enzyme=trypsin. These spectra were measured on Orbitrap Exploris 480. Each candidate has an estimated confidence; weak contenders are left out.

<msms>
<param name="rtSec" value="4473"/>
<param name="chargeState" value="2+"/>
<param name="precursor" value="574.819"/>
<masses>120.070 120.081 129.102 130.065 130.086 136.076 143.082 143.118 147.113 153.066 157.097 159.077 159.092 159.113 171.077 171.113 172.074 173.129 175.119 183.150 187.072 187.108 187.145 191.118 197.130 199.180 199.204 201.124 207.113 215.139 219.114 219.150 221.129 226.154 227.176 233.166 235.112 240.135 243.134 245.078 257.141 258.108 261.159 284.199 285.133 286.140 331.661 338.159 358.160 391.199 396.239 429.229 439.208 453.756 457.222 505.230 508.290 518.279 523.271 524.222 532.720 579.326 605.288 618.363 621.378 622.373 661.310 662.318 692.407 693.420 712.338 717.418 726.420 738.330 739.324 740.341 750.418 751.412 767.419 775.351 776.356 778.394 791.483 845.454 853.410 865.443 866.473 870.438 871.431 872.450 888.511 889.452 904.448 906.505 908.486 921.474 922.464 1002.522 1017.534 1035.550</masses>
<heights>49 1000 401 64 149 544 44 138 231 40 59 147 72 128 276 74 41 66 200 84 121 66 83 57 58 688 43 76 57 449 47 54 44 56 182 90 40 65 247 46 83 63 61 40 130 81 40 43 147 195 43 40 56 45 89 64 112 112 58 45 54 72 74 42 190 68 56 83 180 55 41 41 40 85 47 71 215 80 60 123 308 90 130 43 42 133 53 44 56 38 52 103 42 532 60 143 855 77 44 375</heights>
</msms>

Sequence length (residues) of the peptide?
Length: 9 residues.

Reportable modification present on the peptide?
Negative.

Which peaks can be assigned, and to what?
immonium F at 120.081, y(1)-18 at 129.102, y(1)-17 at 130.086, y(1) at 147.113, a(2) at 215.139, b(2) at 243.134, b(3) at 358.160, y(6)^2 at 396.239, y(7)^2 at 453.756, b(4) at 457.222, y(8)^2 at 518.279, y(4) at 579.326, y(5) at 692.407, b(6) at 726.420, y(6) at 791.483, y(7) at 906.505, b(8) at 1002.522, y(8)-18 at 1017.534, y(8) at 1035.550

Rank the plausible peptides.
LEDVLRFEK - confident

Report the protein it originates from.
Fibrinogen gamma chain (A0A8C4IIX8), residues 110 to 118 (other genes whose proteins hold it: 1).

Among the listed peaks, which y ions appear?
y1, y4, y5, y6, y7 and y8.

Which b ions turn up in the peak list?
b2, b3, b4, b6 and b8.

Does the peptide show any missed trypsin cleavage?
1, after R6.